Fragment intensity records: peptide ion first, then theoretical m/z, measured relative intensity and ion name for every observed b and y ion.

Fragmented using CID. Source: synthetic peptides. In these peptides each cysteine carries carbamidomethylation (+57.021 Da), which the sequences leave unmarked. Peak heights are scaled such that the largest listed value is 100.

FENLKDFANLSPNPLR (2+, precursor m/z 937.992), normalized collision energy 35
m_z 277.118 h 2 label b2+
m_z 385.256 h 10 label y3+
m_z 499.299 h 3 label y4+
m_z 596.352 h 79 label y5+
m_z 622.325 h 1 label y11++
m_z 632.340 h 13 label b5+
m_z 683.383 h 100 label y6+
m_z 686.373 h 2 label y12++
m_z 742.915 h 2 label y13++
m_z 747.367 h 10 label b6+
m_z 794.394 h 1 label b14++
m_z 796.468 h 20 label y7+
m_z 799.936 h 22 label y14++
m_z 850.936 h 2 label b15++
m_z 864.457 h 2 label y15++
m_z 894.436 h 11 label b7+
m_z 910.510 h 38 label y8+
m_z 965.473 h 14 label b8+
m_z 981.548 h 21 label y9+
m_z 1079.516 h 6 label b9+
m_z 1128.616 h 17 label y10+
m_z 1192.600 h 40 label b10+
m_z 1243.643 h 32 label y11+
m_z 1279.632 h 32 label b11+
m_z 1376.684 h 1 label b12+
m_z 1490.727 h 5 label b13+
m_z 1598.865 h 1 label y14+
m_z 1700.864 h 5 label b15+

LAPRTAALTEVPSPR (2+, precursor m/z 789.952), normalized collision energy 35
m_z 272.172 h 3 label y2+
m_z 341.206 h 2 label b7++
m_z 359.204 h 2 label y3+
m_z 393.211 h 1 label y7++
m_z 397.748 h 2 label b8++
m_z 438.282 h 5 label b4+
m_z 456.257 h 17 label y4+
m_z 485.272 h 2 label y9++
m_z 512.793 h 3 label b10++
m_z 539.330 h 2 label b5+
m_z 555.325 h 100 label y5+
m_z 571.314 h 2 label y11++
m_z 610.367 h 2 label b6+
m_z 610.854 h 2 label b12++
m_z 649.365 h 4 label y12++
m_z 654.370 h 3 label b13++
m_z 681.404 h 7 label b7+
m_z 684.367 h 8 label y6+
m_z 697.891 h 25 label y13++
m_z 733.410 h 13 label y14++
m_z 794.488 h 2 label b8+
m_z 895.536 h 5 label b9+
m_z 898.499 h 12 label y8+
m_z 969.536 h 10 label y9+
m_z 1024.579 h 99 label b10+
m_z 1040.573 h 11 label y10+
m_z 1123.647 h 34 label b11+
m_z 1141.621 h 19 label y11+
m_z 1220.700 h 1 label b12+
m_z 1307.732 h 5 label b13+
m_z 1404.785 h 3 label b14+

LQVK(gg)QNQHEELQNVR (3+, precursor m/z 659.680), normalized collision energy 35
m_z 242.150 h 21 label b2+
m_z 258.648 h 1 label y4++
m_z 315.190 h 2 label y5++
m_z 341.218 h 6 label b3+
m_z 356.211 h 1 label b5++
m_z 388.230 h 4 label y3+
m_z 512.762 h 12 label y8++
m_z 516.289 h 9 label y4+
m_z 545.791 h 8 label b8++
m_z 576.791 h 2 label y9++
m_z 583.356 h 7 label b4+
m_z 610.313 h 15 label b9++
m_z 629.373 h 15 label y5+
m_z 633.813 h 20 label y10++
m_z 674.834 h 3 label b10++
m_z 697.842 h 17 label y11++
m_z 711.415 h 2 label b5+
m_z 731.376 h 3 label b11++
m_z 758.416 h 8 label y6+
m_z 795.405 h 4 label b12++
m_z 818.911 h 75 label y12++
m_z 825.458 h 2 label b6+
m_z 852.427 h 3 label b13++
m_z 868.445 h 100 label y13++
m_z 887.458 h 8 label y7+
m_z 901.961 h 1 label b14++
m_z 932.475 h 3 label y14++
m_z 953.516 h 2 label b7+
m_z 1024.517 h 2 label y8+

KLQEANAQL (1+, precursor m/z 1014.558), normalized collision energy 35
m_z 370.245 h 3 label b3+
m_z 499.287 h 10 label b4+
m_z 516.278 h 2 label y5+
m_z 570.325 h 18 label b5+
m_z 645.320 h 2 label y6+
m_z 684.367 h 18 label b6+
m_z 755.405 h 66 label b7+
m_z 773.379 h 8 label y7+
m_z 883.463 h 100 label b8+
m_z 886.463 h 7 label y8+

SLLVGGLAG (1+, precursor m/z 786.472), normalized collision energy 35
m_z 314.207 h 2 label b3+
m_z 374.203 h 5 label y5+
m_z 413.276 h 4 label b4+
m_z 470.297 h 4 label b5+
m_z 473.272 h 11 label y6+
m_z 527.319 h 7 label b6+
m_z 586.356 h 8 label y7+
m_z 640.403 h 63 label b7+
m_z 699.440 h 1 label y8+
m_z 711.440 h 100 label b8+

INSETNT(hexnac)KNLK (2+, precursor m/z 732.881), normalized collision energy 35
m_z 228.134 h 35 label b2+
m_z 260.197 h 13 label y2+
m_z 315.166 h 4 label b3+
m_z 374.240 h 60 label y3+
m_z 444.209 h 19 label b4+
m_z 502.335 h 38 label y4+
m_z 545.257 h 14 label b5+
m_z 575.801 h 12 label y8++
m_z 603.286 h 15 label b9++
m_z 619.317 h 100 label y9++
m_z 659.299 h 24 label b6+
m_z 676.339 h 63 label y10++
m_z 806.462 h 19 label y5+
m_z 920.505 h 29 label y6+
m_z 1021.552 h 72 label y7+
m_z 1150.595 h 21 label y8+
m_z 1205.564 h 8 label b9+
m_z 1237.627 h 35 label y9+
m_z 1318.649 h 18 label b10+
m_z 1351.670 h 5 label y10+

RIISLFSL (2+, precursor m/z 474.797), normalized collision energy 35
m_z 219.134 h 59 label y2+
m_z 270.192 h 2 label b2+
m_z 366.202 h 37 label y3+
m_z 383.277 h 14 label b3+
m_z 409.250 h 65 label b7++
m_z 566.318 h 10 label y5+
m_z 583.393 h 42 label b5+
m_z 679.403 h 2 label y6+
m_z 730.461 h 100 label b6+
m_z 817.493 h 51 label b7+

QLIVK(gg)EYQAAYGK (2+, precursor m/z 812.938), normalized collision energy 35
m_z 242.150 h 3 label b2+
m_z 355.234 h 20 label b3+
m_z 367.198 h 41 label y3+
m_z 438.235 h 30 label y4+
m_z 454.302 h 7 label b4+
m_z 509.272 h 40 label y5+
m_z 586.291 h 51 label y9++
m_z 635.825 h 98 label y10++
m_z 637.330 h 29 label y6+
m_z 692.367 h 57 label y11++
m_z 696.440 h 9 label b5+
m_z 711.375 h 1 label b11++
m_z 739.886 h 2 label b12++
m_z 748.909 h 11 label y12++
m_z 800.394 h 37 label y7+
m_z 825.483 h 3 label b6+
m_z 929.436 h 100 label y8+
m_z 988.546 h 6 label b7+
m_z 1116.605 h 11 label b8+
m_z 1171.574 h 79 label y9+
m_z 1187.642 h 5 label b9+
m_z 1258.679 h 13 label b10+
m_z 1270.643 h 44 label y10+
m_z 1383.727 h 17 label y11+
m_z 1421.742 h 13 label b11+
m_z 1478.764 h 3 label b12+

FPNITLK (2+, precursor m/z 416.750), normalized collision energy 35
m_z 147.113 h 7 label y1+
m_z 245.128 h 22 label b2+
m_z 260.197 h 4 label y2+
m_z 359.171 h 2 label b3+
m_z 361.245 h 13 label y3+
m_z 472.255 h 4 label b4+
m_z 474.329 h 11 label y4+
m_z 573.303 h 2 label b5+
m_z 588.372 h 87 label y5+
m_z 685.424 h 100 label y6+
m_z 686.387 h 39 label b6+